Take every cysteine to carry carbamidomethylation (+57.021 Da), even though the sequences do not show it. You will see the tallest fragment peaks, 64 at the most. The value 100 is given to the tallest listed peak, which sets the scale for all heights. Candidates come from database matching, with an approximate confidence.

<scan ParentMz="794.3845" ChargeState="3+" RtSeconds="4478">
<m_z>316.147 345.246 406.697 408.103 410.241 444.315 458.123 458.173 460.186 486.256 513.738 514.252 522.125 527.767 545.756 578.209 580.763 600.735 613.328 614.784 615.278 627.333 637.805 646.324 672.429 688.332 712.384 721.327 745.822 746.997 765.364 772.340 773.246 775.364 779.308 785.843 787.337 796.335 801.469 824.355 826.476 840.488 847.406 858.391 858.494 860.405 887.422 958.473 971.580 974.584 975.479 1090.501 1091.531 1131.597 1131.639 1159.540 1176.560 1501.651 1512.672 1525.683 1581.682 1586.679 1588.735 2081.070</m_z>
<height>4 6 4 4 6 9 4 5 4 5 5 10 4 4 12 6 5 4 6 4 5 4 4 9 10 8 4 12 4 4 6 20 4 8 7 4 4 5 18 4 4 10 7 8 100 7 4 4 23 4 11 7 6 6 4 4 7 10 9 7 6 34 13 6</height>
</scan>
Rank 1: APLQDYSTVDCCIGEEVVVVK
Confidence in the match: secure
PTMs: only the fixed ones
Elemental formula: C102H165N25O36S2
Calculated monoisotopic mass: 2380.1290 Da
Precursor mass error: +1.1 ppm
Intensity explained: 46%
Bonds covered: 12 of 20
Precursor neutral mass: 2380.132 Da
Order taken from the database: A1-Q4, D5-Y6, T8-V9, E16-V17, V19-K21
Fragment ions: 345.246 = y3, 444.315 = y4, 672.429 = y6, 801.469 = y7, 858.494 = y8, 971.580 = y9, 1131.597 = y10, 646.324 = y11²⁺, 847.406 = y15²⁺, 410.241 = b4, 688.332 = b6, 775.364 = b7, 975.479 = b9, 1090.501 = b10, 840.488 = y8-H2O, 637.805 = y11-NH3²⁺, 858.391 = b8-H2O, 460.186 = int CIGE

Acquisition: Peptides were produced with trypsin as the protease. For these measurements the instrument was timsTOF Pro.